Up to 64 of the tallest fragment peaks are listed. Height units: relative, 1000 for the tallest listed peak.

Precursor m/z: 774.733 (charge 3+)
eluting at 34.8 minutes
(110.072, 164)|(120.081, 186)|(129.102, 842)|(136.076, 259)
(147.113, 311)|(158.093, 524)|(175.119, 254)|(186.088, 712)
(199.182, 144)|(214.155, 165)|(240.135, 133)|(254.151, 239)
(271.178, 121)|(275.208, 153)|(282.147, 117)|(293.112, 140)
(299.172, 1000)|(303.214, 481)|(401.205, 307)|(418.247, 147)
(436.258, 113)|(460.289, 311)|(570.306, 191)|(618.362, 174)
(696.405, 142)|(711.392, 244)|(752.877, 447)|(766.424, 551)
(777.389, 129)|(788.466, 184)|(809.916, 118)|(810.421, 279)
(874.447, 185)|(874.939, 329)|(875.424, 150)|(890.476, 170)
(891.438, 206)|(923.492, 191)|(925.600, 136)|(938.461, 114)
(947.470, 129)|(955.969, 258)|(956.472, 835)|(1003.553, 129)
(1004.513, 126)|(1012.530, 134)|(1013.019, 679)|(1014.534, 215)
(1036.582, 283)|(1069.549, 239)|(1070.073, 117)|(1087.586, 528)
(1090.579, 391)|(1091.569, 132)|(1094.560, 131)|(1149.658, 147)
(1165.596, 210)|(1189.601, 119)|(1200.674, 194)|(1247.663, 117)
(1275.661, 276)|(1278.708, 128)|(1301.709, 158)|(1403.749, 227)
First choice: NAIIYEMDATLGNQGLTVDKR
Conf.: 99%
Modified residues: none; Molecular formula: C99H164N28O34S; Backbone bonds with an ion: 12 of 20; Species: Methanococcus maripaludis; Order not fixed by the main ion series: N1-A2, M7-A9, G12-Q14, G15-L16, T17-D19
Fragment annotation:
m/z 299.172: b3
m/z 186.088: b2
m/z 1087.586: y10
m/z 158.093: a2
m/z 303.214: y2
m/z 401.205: DATL internal
m/z 136.076: imm Y
m/z 955.969: y17^2
m/z 175.119: y1
m/z 1200.674: y11
m/z 874.447: y16^2
m/z 788.466: y7
m/z 618.362: y5
m/z 1301.709: y12
m/z 271.178: a3
m/z 809.916: y15^2
m/z 282.147: b3-17

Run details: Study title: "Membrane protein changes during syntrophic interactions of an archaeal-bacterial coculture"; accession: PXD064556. Species in the dataset: Nitratidesulfovibrio vulgaris str. Hildenborough and Methanococcus maripaludis S2. The sample: treatment: monoculture; material: whole cells; medium: CCMA medium, anaerobic, 37 °C; time: stationary phase. The digest was prepared with trypsin. Run on Orbitrap Exploris 480, fragmented with HCD.